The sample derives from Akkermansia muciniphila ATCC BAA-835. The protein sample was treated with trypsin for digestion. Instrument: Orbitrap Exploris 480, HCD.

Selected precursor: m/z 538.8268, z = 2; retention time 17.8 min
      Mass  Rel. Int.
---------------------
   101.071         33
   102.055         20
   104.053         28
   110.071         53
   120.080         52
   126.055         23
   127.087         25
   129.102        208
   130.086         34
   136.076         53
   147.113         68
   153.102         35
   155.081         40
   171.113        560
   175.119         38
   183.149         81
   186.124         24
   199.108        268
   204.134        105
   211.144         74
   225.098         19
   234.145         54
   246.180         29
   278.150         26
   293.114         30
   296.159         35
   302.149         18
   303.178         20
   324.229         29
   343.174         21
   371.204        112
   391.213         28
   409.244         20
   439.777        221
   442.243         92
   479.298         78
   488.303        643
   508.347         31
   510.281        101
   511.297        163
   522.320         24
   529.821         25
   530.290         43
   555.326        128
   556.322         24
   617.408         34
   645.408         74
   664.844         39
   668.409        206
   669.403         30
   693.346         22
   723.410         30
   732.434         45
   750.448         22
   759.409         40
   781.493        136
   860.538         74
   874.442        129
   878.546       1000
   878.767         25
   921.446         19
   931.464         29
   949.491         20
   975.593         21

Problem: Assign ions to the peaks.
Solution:
| m/z | ion |
|---|---|
| 147.113 | y1 |
| 234.145 | y2 |
| 371.204 | y3 |
| 442.243 | y4 |
| 555.326 | y5 |
| 668.409 | y6 |
| 781.493 | y7 |
| 878.546 | y8 |
| 439.777 | y8(2+) |
| 975.593 | y9 |
| 488.303 | y9(2+) |
| 199.108 | b2 |
| 296.159 | b3 |
| 409.244 | b4 |
| 129.102 | y1-H2O |
| 130.086 | y1-NH3 |
| 860.538 | y8-H2O |
| 479.298 | y9-H2O(2+) |
| 278.150 | b3-H2O |
| 617.408 | b6-H2O |
| 171.113 | a2 |
| 529.821 | parent-H2O(2+) |
| 183.149 | int PL-CO |
| 211.144 | int PL |
| 225.098 | int HS |
| 324.229 | int PLI |
| 508.347 | int PLILA |
| 645.408 | int PLILAH |
| 110.071 | imm(H) |

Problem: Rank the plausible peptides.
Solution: {"TPPLILAHSK": "99%"}

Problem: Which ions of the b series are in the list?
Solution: b2, b3 and b4.

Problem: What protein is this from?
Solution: Alpha-galactosidase (Amuc_0855, B2UQF3), residues 262 to 271.

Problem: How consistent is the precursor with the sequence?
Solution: The theoretical value, m/z 538.8268, yields a relative error of +0.1 ppm.